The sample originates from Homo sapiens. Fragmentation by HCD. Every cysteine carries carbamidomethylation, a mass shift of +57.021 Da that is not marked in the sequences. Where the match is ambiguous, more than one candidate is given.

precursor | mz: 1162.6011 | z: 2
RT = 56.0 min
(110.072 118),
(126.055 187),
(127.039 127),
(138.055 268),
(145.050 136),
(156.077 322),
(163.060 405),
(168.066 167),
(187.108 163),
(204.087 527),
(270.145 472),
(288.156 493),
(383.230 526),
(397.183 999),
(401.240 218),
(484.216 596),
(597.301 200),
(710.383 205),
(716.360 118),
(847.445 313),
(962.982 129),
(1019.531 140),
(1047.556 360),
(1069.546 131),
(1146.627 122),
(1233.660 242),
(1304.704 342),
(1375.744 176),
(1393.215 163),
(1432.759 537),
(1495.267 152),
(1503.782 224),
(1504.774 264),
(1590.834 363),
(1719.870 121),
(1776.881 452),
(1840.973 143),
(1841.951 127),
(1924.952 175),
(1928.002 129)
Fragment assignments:
- y1 +H, 156.077
- y4 +PGS, 397.183
- y5 +S, 484.216
- y6 +L, 597.301
- y7 +L, 710.383
- y8 +H, 847.445
- y10 +SL, 1047.556
- y11 +V, 1146.627
- y12 +S, 1233.660
- y13 +A, 1304.704
- y14 +A, 1375.744
- y15 +G, 1432.759
- y16 +A, 1503.782
- y17 +S, 1590.834
- y18 +E, 1719.870
- y19 +G, 1776.881
- y22^2 +TLF, 1069.546
- b2 +SV, 187.108
- b3 +T, 288.156
- b4 +L, 401.240
- b19, 1840.973
- b20 +S, 1928.002
- b3-H2O, 270.145
- b4-H2O, 383.230
- b7-H2O, 716.360
- imm H, 110.072
- y16 M+1, 1504.774
Proposed peptide: SVTLFGESAGAASVSLHLLSPGSH (0.99)
Formula: C102H162N28O34 | Error: +2.9 ppm | Matched intensity: 76% | Backbone bonds with an ion: 19 of 23 | Protein match: Cholinesterase (BCHE, P06276) | Protein positions: 219-242 | Neutral mass: 2323.188 Da